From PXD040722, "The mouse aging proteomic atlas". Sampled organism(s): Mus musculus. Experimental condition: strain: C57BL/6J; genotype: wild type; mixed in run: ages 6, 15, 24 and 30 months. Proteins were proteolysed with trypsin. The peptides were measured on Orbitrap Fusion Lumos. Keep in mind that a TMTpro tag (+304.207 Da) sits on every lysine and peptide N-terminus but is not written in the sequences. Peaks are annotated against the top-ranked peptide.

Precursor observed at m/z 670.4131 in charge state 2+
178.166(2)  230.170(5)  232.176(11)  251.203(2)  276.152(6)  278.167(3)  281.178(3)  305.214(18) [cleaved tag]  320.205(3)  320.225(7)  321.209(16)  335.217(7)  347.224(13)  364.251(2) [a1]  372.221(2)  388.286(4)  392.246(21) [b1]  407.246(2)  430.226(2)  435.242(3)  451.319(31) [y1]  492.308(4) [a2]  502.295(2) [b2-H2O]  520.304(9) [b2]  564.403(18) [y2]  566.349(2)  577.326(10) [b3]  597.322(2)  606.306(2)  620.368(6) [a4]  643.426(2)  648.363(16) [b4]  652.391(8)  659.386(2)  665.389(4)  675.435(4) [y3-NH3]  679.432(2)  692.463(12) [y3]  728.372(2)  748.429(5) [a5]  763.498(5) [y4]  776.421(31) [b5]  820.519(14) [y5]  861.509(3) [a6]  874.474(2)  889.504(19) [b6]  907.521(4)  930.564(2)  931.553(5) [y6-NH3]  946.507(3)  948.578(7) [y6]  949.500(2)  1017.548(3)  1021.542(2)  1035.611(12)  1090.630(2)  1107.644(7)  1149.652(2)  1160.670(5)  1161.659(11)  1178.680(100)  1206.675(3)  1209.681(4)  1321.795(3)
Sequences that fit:
1) SQGAQLK: 99%
Monoisotopic mass: 1338.8116 Da; Share of listed intensity explained: 46%; Order not fixed by the main ion series: none